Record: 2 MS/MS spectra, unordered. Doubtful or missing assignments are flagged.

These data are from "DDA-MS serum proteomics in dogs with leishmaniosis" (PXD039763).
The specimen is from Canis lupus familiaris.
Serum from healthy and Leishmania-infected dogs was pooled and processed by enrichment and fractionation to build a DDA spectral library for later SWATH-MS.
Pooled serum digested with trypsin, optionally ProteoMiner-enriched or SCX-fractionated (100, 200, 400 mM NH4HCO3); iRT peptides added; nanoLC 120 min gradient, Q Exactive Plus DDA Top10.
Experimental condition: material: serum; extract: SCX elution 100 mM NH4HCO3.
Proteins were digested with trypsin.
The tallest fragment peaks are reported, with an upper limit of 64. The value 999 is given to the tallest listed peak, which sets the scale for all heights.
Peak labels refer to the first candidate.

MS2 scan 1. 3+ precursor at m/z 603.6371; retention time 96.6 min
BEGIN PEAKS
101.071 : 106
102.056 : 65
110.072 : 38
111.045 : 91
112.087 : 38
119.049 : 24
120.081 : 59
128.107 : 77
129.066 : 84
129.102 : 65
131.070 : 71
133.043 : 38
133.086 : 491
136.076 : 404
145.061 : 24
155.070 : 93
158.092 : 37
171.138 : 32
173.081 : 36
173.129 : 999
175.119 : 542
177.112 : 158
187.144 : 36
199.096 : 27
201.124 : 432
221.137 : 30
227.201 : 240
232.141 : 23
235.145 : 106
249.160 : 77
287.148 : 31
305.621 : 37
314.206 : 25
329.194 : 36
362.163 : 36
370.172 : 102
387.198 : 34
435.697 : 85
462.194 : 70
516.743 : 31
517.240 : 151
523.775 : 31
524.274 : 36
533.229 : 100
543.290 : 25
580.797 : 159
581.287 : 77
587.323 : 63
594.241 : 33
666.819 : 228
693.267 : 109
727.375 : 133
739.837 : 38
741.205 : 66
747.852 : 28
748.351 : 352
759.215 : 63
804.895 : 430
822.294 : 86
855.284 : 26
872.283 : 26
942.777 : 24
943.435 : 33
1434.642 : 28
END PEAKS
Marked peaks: 112.09 [R-NH3 immonium]; 136.08 [Y immonium]; 145.06 [internal-SG]; 158.09 [y1-NH3]; 173.13 [a2]; 175.12 [y1]; 201.12 [b2]; 314.21 [b3]; 370.17 [y3-NH3]; 387.20 [y3]; 523.78 [y9(2+)]; 524.27 [y9(2+) 13C]; 543.29 [y5]; 580.80 [y10(2+)]; 581.29 [b10-H2O(2+)]; 666.82 [y12(2+)]; 727.38 [y7]; 739.84 [y13-NH3(2+)]; 748.35 [y13(2+)]; 804.90 [y14(2+)]
Best match: TVIYGN[+0.9840]NYRPSGVPDR
Conf.: 0.75
Runners-up: TVIYGNN[+0.9840]YRPSGVPDR (confidence 0.25)
The site of the modification is ambiguous.
Precursor neutral mass: 1807.889 Da

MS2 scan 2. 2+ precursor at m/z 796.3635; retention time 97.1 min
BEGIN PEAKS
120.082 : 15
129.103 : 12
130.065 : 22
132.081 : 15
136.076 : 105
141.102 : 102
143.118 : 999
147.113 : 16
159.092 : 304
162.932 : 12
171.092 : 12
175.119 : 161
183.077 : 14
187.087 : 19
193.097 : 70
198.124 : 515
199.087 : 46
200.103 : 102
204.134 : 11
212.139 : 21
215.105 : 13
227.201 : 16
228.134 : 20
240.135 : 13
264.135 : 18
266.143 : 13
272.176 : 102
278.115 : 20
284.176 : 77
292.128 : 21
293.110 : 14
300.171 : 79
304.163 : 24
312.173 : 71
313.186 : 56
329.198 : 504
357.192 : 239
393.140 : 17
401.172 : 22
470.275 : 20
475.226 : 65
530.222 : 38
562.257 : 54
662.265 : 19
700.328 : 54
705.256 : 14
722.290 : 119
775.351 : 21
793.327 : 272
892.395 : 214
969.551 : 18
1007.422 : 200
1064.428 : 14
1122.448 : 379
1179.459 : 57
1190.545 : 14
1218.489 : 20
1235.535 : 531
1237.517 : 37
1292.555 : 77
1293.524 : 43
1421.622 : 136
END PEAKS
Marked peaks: 143.12 [a1]; 159.09 [W immonium]; 175.12 [y1]; 215.11 [internal-DV]; 272.18 [internal-WL-CO]; 300.17 [internal-WL]; 304.16 [y2]; 329.20 [a2]; 357.19 [b2]; 470.28 [b3]; 475.23 [y4]; 530.22 [internal-WLDD]; 562.26 [y5]; 700.33 [b5]; 705.26 [y6-NH3]; 722.29 [y6]; 793.33 [y7]; 892.40 [y8]; 1007.42 [y9]; 1122.45 [y10]; 1235.54 [y11]; 1421.62 [y12]
Best match: [+57.0215]-IWLDDVAC[+57.0215]SGNER
Conf.: 0.80
Runners-up: n/a
Precursor neutral mass: 1590.712 Da